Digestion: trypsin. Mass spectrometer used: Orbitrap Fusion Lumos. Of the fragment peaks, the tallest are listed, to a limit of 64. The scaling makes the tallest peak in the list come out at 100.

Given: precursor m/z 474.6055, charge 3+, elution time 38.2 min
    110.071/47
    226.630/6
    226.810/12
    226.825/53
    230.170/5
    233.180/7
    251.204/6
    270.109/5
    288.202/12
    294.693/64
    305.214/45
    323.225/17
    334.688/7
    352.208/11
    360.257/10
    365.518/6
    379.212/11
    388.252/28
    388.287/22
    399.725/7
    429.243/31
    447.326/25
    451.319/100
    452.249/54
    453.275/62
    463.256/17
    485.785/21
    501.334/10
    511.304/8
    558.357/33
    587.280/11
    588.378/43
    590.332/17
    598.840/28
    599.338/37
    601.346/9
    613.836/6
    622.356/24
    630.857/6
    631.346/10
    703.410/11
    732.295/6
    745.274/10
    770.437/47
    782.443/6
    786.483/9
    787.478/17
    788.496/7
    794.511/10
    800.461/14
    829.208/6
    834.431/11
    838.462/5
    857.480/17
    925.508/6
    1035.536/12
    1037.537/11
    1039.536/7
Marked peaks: {"y1": 451.319, "y2(2+)": 294.693, "parent-CH4SO(3+)": 453.275, "b1": 452.249, "b5-CH4SO": 770.437, "immonium H": 110.071, "whole tag": 305.214, "y2": 588.378, "b3-CH4SO": 558.357, "y5(2+)": 429.243, "b3": 622.356, "y6(2+)": 485.785, "y5": 857.480, "y4": 800.461, "y3": 703.410, "b5": 834.431, "y3(2+)": 352.208, "b2-CH4SO": 501.334, "y4-H2O": 782.443, "internal-GPD": 270.109}
Rank 1: (tmtpro)-M(ox)IGPDHK(tmtpro)
Probability: 0.99
Close rivals: n/a
Modifications: a TMTpro tag on the N-terminus, oxidation on M1 and a TMTpro tag on K7
Precursor error: -3.3 ppm
Cleavages seen: 6 of 6
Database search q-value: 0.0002
Measured neutral mass: 1420.795 Da
Stretches of unproven order: none